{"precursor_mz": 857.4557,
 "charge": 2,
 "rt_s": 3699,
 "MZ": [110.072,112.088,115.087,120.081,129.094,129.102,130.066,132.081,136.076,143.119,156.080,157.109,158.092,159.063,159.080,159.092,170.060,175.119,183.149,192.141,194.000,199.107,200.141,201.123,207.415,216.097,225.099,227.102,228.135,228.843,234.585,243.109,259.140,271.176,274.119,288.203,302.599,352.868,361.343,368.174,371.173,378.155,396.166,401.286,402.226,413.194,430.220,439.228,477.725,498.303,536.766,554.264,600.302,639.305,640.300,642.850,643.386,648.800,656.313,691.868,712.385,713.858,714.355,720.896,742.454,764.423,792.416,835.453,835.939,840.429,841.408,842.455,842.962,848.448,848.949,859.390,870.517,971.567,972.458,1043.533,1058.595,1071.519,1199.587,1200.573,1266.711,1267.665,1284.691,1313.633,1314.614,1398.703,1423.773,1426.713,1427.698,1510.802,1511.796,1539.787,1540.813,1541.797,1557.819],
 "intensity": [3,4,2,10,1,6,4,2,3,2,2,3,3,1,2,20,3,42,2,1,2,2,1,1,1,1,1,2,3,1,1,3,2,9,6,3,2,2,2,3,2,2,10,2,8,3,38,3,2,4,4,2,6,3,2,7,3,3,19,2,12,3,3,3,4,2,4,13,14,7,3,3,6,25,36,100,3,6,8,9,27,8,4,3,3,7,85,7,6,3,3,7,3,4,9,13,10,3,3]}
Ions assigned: 175.119: y1, 288.203: y2, 401.286: y3, 643.386: y5, 742.454: y6, 870.517: y7, 971.567: y8, 1058.595: y9, 1284.691: y11, 642.850: y11++, 720.896: y12++, 764.423: y13++, 274.119: b2, 430.220: b3, 656.313: b5, 972.458: b8, 1071.519: b9, 1199.587: b10, 600.302: b10++, 1313.633: b11, 1426.713: b12, 713.858: b12++, 1539.787: b13, 157.109: y1-H2O, 158.092: y1-NH3, 271.176: y2-NH3, 498.303: y4-NH3, 1267.665: y11-NH3, 1423.773: y12-NH3, 712.385: y12-NH3++, 1510.802: y13-NH3, 413.194: b3-NH3, 477.725: b8-H2O++, 648.800: b11-NH3++, 402.226: a3, 1043.533: a9, 1511.796: a13, 848.448: precursor-H2O++, 848.949: precursor-NH3++, 199.107: int. PE-CO, 200.141: int. QV-CO, 227.102: int. PE, 228.135: int. QV, 243.109: int. QN, 112.088: imm. R-NH3, 159.092: imm. W, 714.355: b12++ isotope
Ranked matches:
* WSRPESTQVQNILR 0.99
PTMs: none
Chemical formula: C74H120N24O23
Calculated monoisotopic mass: 1712.8958 Da
Error: +0.6 ppm
Bonds covered: 12 of 13
Measured neutral mass: 1712.897 Da
Order taken from the database: P4-E5

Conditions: Sample species: Homo sapiens. These are HCD spectra.